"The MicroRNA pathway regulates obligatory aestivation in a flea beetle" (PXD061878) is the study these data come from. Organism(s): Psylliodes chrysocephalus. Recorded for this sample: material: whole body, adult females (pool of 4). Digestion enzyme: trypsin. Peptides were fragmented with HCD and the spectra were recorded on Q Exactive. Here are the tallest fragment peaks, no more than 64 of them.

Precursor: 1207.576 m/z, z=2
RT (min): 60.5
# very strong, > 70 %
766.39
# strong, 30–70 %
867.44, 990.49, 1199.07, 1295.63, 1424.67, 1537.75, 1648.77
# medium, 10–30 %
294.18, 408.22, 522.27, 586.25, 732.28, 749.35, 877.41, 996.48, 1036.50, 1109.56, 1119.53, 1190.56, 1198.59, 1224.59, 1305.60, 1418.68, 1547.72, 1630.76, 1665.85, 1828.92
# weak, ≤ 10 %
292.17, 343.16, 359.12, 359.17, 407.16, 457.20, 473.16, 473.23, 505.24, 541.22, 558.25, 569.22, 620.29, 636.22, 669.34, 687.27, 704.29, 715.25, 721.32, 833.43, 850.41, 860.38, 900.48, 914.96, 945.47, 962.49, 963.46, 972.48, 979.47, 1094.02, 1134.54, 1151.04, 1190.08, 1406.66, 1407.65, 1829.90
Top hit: LNDNEYKLEADIETPFNNFK (99%)
Modifications: none
Cleavages seen: 19 of 19
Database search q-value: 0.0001
Protein: Apolipophorin (PSYICH_LOCUS3168, A0A9P0CET2)
Location: 1807-1826
Protein's organism: Psylliodes chrysocephalus
Residues whose order the peaks leave open: none
Peaks accounted for: 294.18 y2+, 408.22 y3+, 522.27 y4+, 669.34 y5+, 766.39 y6+, 867.44 y7+, 996.48 y8+, 1109.56 y9+, 1224.59 y10+, 1295.63 y11+, 1424.67 y12+, 1537.75 y13+, 1665.85 y14+, 833.43 y14++, 1828.92 y15+, 914.96 y15++, 979.47 y16++, 1036.50 y17++, 1094.02 y18++, 1151.04 y19++, 343.16 b3+, 457.20 b4+, 586.25 b5+, 877.41 b7+, 990.49 b8+, 1119.53 b9+, 1190.56 b10+, 1305.60 b11+, 1418.68 b12+, 1547.72 b13+, 1648.77 b14+, 1134.54 b19++, 505.24 y4-NH3+, 850.41 y7-NH3+, 1406.66 y12-H2O+, 1407.65 y12-NH3+, 569.22 b5-NH3+, 732.28 b6-NH3+, 860.38 b7-NH3+, 972.48 b8-H2O+, 1630.76 b14-H2O+, 962.49 a8+, 1199.07 p-NH3++, 292.17 int YK, 359.12 int DNE, 359.17 int PFN, 407.16 int NEY, 473.16 int NDNE, 620.29 int PFNNF